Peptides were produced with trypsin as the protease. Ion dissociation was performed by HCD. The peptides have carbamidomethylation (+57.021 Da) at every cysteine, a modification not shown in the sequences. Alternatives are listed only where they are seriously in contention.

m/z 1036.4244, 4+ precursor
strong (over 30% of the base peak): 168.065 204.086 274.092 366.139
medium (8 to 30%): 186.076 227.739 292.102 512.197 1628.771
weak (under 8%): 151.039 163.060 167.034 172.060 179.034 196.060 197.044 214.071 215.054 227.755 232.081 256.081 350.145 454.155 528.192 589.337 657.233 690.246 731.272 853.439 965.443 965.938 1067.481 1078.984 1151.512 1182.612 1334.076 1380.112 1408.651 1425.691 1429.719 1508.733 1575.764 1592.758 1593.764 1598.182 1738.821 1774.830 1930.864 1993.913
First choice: N(+2715.96)ESLETYPLTMK at M+1 (probable)
Intensity explained: 82% | Bond coverage: 3 of 11 | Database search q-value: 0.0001 | Neutral mass: 4141.668 Da (M+1 peak)
Peak labels: 168.065 = HexNAc-2H2O oxonium; 186.076 = HexNAc-H2O oxonium; 204.086 = HexNAc oxonium; 274.092 = NeuAc-H2O oxonium; 292.102 = NeuAc oxonium; 366.139 = HexHexNAc oxonium; 512.197 = HexHexNAcFuc oxonium; 528.192 = Hex2HexNAc oxonium; 589.337 = y5; 657.233 = HexHexNAcNeuAc oxonium; 853.439 = y7; 1182.612 = y10; 1425.691 = Y0; 1628.771 = Y1; 1774.830 = Y1+Fuc; 1993.913 = Y3